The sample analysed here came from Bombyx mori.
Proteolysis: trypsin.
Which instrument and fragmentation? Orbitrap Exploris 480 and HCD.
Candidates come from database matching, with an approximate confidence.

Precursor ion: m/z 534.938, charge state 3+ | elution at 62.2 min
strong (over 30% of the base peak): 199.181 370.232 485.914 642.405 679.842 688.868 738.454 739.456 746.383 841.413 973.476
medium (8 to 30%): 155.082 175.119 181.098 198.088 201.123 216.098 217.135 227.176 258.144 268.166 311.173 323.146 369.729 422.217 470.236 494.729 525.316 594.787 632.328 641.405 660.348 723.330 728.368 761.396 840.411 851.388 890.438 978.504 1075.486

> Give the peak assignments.
y_6	723.33
y_7 +Q	851.39
y_8^2 +H	494.73
y_9 +S	1075.49
y_10^2 +L	594.79
y_12^2 +GL	679.84
y_13^2 +P	728.37
y_13^3	485.91
y_2-17	258.14
a_2	217.14

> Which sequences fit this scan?
FPGLLSHQESMTQK (99%)